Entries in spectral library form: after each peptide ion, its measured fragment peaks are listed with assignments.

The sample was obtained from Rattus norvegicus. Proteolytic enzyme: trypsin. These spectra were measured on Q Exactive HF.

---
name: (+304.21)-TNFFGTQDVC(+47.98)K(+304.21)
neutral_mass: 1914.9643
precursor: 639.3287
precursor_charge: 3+
x: [110.071,113.071,119.082,120.081,136.076,141.066,158.092,159.077,170.081,175.119,187.108,198.076,205.097,212.103,226.082,227.066,230.114,230.170,232.177,244.093,269.125,288.134,298.140,305.215,323.225,325.151,326.133,327.115,345.140,348.257,367.124,384.152,388.288,390.304,402.162,404.284,406.262,418.299,440.283,450.317,451.320,461.306,486.267,492.311,502.331,511.253,517.367,519.302,520.305,520.342,531.383,538.352,564.404,584.304,594.290,596.830,602.314,619.411,637.421,664.435,666.371,667.374,677.489,701.382,716.428,724.453,734.438,769.455,786.448,791.350,793.478,797.405,813.439,814.442,816.407,843.475,863.444,871.463,883.496,908.506,944.517,954.500,965.528,972.513,1002.576,1079.570,1087.587,1092.594,1172.673,1180.560,1180.661,1197.585,1215.597,1293.748,1424.788,1498.843,1511.898,1754.992,1759.002,1915.122]
intensity: [11,2,2,76,5,3,2,3,1,2,3,3,1,2,2,3,3,5,3,6,3,2,1,11,7,1,2,3,3,2,2,4,11,1,3,2,6,6,4,5,100,1,3,1,3,2,11,2,30,8,1,12,4,6,1,1,26,2,5,7,3,60,1,3,2,9,2,1,11,2,5,2,1,27,2,1,2,18,2,3,2,4,4,5,3,9,4,1,1,3,5,3,2,2,2,2,2,4,2,20]
annotation: [null,null,null,"imm. F",null,"internal GT-H2O",null,"internal GT",null,null,null,null,"internal FG","internal TQ-H2O",null,null,"internal TQ",null,null,"internal QD",null,null,null,"cleaved tag",null,null,null,null,"internal TQD",null,null,null,null,null,"internal GTQD",null,"b1",null,null,null,"y1",null,null,"a2",null,null,null,null,"b2",null,null,null,null,"y2-H2O",null,null,"y2",null,null,null,null,"b3",null,"y3",null,null,null,null,"a4",null,null,null,null,"b4","y4",null,null,"b5",null,null,"a6","b6-H2O",null,"b6",null,null,null,null,null,null,null,"b8-H2O","b8",null,null,null,null,null,null,null]
ID confidence: 90%

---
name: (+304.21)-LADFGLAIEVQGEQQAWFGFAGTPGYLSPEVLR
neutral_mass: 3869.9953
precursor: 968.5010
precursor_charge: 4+
x: [120.081,136.076,138.055,155.082,157.133,159.092,175.119,183.113,185.129,199.108,201.123,202.082,204.087,227.103,229.119,240.098,243.134,257.124,274.092,284.125,297.156,301.151,302.150,305.215,314.167,315.130,318.145,348.257,368.156,403.229,404.730,412.183,418.298,420.241,451.320,455.225,483.220,496.290,514.223,550.389,572.221,578.310,604.363,613.367,646.284,647.442,659.369,662.424,677.380,700.399,718.479,751.432,772.453,790.464,807.448,808.453,813.484,829.348,833.506,859.485,893.542,903.559,921.537,930.561,940.515,941.457,976.548,988.526,991.575,992.574,1033.567,1052.490,1053.600,1070.500,1105.659,1128.652,1129.655,1130.621,1165.573,1183.585,1231.670,1234.701,1270.682,1288.691,1292.719,1296.670,1333.770,1341.716,1359.728,1462.814,1479.730,1497.747,1506.798,1545.806,1563.818,1648.880,1692.877,1710.884,1836.054,1896.969]
intensity: [17,7,7,4,3,10,5,2,3,3,2,3,6,4,4,3,6,5,4,4,4,3,4,3,6,3,5,14,2,4,10,8,5,9,20,3,8,2,3,4,3,6,12,15,2,62,3,2,28,21,19,6,3,39,5,59,15,2,9,7,3,8,54,5,6,5,6,32,3,85,12,8,3,31,28,9,21,100,5,22,7,23,5,27,17,8,10,4,12,6,9,7,4,5,14,4,4,10,5,3]
annotation: ["imm. F","imm. Y",null,"internal PG","internal LA-CO","imm. W","y1","internal LS-H2O","internal LA","internal TP","internal LS",null,null,"internal PE","internal EV",null,"internal IE","internal QQ",null,null,null,null,null,"cleaved tag",null,"internal QGE","internal PGY",null,null,null,null,null,"b1",null,null,null,null,null,null,null,null,null,"b3","y5",null,null,null,null,null,"y6",null,"b4",null,null,null,"b5","y7",null,null,null,"a6",null,"b6",null,null,null,"y8",null,null,"b7","y9",null,null,null,"b8",null,null,"y10",null,null,"y11","b9","y12-H2O","y12",null,null,"b10","y13-H2O","y13",null,null,null,"y14","y15-H2O","y15",null,"y16-H2O","y16",null,"y17"]
ID confidence: 90%

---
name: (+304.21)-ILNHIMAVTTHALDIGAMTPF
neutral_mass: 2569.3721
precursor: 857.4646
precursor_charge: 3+
x: [110.071,120.081,136.076,138.055,159.092,166.086,171.113,175.119,187.144,199.108,200.103,201.124,209.104,211.144,215.085,230.171,233.095,233.180,263.139,305.215,324.229,348.257,364.187,383.233,388.288,390.303,411.199,418.299,437.215,451.320,477.216,503.297,531.383,538.262,540.814,548.373,639.309,645.426,664.437,668.890,678.358,712.346,731.502,738.378,752.394,754.490,759.435,777.520,781.946,782.485,809.414,825.425,867.574,880.455,891.546,895.568,940.454,979.521,988.602,995.054,1026.609,1053.540,1097.647,1101.687,1110.561,1168.718,1181.600,1196.715,1279.752,1297.764,1352.801,1362.789,1380.801,1398.811,1417.729,1473.859,1489.864,1491.845,1507.875,1535.870,1578.913,1588.893,1606.907,1674.885,1691.998,1719.990,1737.019,1790.987,1817.000,1835.017,1920.109,1930.090,1948.104,1961.105,1987.115,2005.124,2048.163,2076.161,2207.203,2290.240]
intensity: [28,5,2,1,1,3,3,1,1,4,1,1,1,1,1,2,2,1,95,3,2,5,9,1,1,2,2,9,3,5,2,1,5,2,1,1,5,26,1,1,1,3,1,1,1,10,7,2,1,45,4,2,4,1,6,24,7,2,2,1,16,5,28,2,5,2,3,22,13,7,1,18,14,6,2,2,2,2,12,21,3,5,41,2,2,22,2,2,9,100,7,2,13,1,3,46,4,23,2,4]
annotation: ["imm. H","imm. F",null,null,null,"y1","internal AV",null,null,"internal TP",null,"internal VT","internal HA",null,"internal MT-H2O",null,"internal MT",null,"y2","cleaved tag",null,null,"y3","b4-NH3^2+",null,"a1","internal TTHA","b1","internal HALD",null,"y4-H2O",null,"b2",null,"b7-NH3^2+",null,null,"b3",null,null,null,null,null,null,null,"a4","b11-H2O^2+",null,null,"b4",null,null,"a5",null,null,"b5",null,null,null,null,"b6",null,"b7",null,null,"a8",null,"b8","b9-H2O","b9",null,null,"b10-H2O","b10",null,null,null,null,"a11","b11","a12","b12-H2O","b12",null,"a13","b13",null,null,"b14-H2O","b14","a15","b15-H2O","b15",null,"b16-H2O","b16","a17","b17","b18","b19-H2O"]
ID confidence: 99%